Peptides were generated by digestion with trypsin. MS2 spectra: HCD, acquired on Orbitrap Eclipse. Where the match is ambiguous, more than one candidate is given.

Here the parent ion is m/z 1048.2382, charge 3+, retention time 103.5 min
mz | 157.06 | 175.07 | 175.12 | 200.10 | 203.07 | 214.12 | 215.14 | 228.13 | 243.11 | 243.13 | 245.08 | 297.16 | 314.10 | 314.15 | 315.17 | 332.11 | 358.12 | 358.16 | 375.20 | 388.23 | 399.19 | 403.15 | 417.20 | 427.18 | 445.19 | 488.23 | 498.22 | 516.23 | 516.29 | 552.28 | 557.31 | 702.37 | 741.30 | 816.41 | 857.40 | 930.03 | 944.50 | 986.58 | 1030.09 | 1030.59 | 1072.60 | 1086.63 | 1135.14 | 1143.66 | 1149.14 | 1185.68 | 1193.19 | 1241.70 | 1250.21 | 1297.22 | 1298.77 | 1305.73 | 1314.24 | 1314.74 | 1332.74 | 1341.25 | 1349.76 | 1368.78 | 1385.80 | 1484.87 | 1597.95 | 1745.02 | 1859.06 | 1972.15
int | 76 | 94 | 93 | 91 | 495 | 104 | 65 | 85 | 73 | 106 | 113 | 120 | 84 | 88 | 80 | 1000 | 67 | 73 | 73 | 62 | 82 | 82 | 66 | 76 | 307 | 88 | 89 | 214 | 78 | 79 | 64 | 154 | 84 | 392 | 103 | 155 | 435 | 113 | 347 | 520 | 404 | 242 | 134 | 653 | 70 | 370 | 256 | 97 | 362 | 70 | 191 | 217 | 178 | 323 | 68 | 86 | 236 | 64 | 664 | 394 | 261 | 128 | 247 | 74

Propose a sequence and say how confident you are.
SDELAQNVNLSINFLVSLLKKNWQNVR (confidence 99%)

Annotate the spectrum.
- a2, 175.07
- y1, 175.12
- int(AQ), 200.10
- b2, 203.07
- int(NV), 214.12
- int(EL-CO), 215.14
- int(NL), 228.13
- int(QN), 243.11
- int(EL), 243.13
- int(DE), 245.08
- int(NLS-H2O), 297.16
- b3-H2O, 314.10
- int(AQN), 314.15
- int(NLS), 315.17
- b3, 332.11
- int(DEL), 358.16
- int(INF), 375.20
- y3, 388.23
- a4, 417.20
- b4-H2O, 427.18
- b4, 445.19
- a5, 488.23
- b5-H2O, 498.22
- b5, 516.23
- y4, 516.29
- y5, 702.37
- b7-NH3, 741.30
- y6, 816.41
- b8, 857.40
- y15(2+), 930.03
- y7, 944.50
- y16(2+), 986.58
- y17(2+), 1030.09
- y17(2+) isotope, 1030.59
- y8, 1072.60
- y18(2+), 1086.63
- y19-NH3(2+), 1135.14
- y19(2+), 1143.66
- y9, 1185.68
- y20(2+), 1193.19
- y21-NH3(2+), 1241.70
- y21(2+), 1250.21
- y10, 1298.77
- y22-NH3(2+), 1305.73
- y22(2+), 1314.24
- y22(2+) isotope, 1314.74
- y23-NH3(2+), 1341.25
- y23(2+), 1349.76
- y11-NH3, 1368.78
- y11, 1385.80
- y12, 1484.87
- y13, 1597.95
- y14, 1745.02
- y15, 1859.06
- y16, 1972.15

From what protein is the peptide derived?
Large ribosomal subunit protein uL1 (RpL10Ab, Q9VTP4), residues 176 to 202.

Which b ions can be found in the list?
b2, b3, b4, b5 and b8.

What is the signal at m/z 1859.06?
The identity of the m/z 1859.06 peak is y15: the last 15 residues (NFLVSLLKKNWQNVR), charge 1+.

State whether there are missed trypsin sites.
Yes, 2; the enzyme did not cut after K20 and K21.